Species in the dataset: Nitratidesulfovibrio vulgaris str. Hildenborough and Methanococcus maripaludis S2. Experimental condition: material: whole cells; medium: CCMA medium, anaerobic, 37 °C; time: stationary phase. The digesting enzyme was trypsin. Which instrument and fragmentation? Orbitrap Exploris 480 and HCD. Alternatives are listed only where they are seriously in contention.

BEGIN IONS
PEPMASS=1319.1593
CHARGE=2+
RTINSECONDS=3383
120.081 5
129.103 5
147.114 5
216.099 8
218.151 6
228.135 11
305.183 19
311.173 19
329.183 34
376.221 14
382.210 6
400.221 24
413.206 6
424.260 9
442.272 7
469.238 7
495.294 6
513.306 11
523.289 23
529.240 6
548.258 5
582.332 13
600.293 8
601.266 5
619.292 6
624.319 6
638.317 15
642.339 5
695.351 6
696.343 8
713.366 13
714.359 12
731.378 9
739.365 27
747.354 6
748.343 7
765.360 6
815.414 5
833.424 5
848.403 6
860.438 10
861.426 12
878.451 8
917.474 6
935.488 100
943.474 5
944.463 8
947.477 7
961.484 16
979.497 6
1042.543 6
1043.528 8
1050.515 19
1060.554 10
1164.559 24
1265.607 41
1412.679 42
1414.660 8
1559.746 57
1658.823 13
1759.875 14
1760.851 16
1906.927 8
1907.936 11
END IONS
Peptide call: INTLASMFTVFFTNDPVTDFASAK
Probability correct: 99%
Alternatives: n/a
Modifications: none; Formula: C121H181N27O37S; Theoretical neutral mass: 2636.2832 Da; Matched intensity: 81%; Bonds covered: 20 of 23; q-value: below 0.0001; Organism: Nitratidesulfovibrio vulgaris; Order taken from the database: I1-N2, S6-M7, P16-V17
Fragment ions:
120.081	Imm-F
129.103	y1-H2O
147.114	y1
216.099	NT internal
218.151	y2
228.135	b2
305.183	y3
311.173	b3-H2O
329.183	b3
376.221	y4
400.221	NTLA internal
413.206	DPVT internal
424.260	b4-H2O
442.272	b4
495.294	b5-H2O
513.306	b5
523.289	y5
582.332	b6-H2O
638.317	y6
713.366	b7-H2O
714.359	b7-NH3
731.378	b7
739.365	y7
860.438	b8-H2O
861.426	b8-NH3
878.451	b8
917.474	y9-H2O
935.488	y9
961.484	b9-H2O
979.497	b9
1050.515	y10
1060.554	b10-H2O
1164.559	y11
1265.607	y12
1412.679	y13
1559.746	y14
1658.823	y15
1759.875	y16
1906.927	y17
1907.936	y17 isotope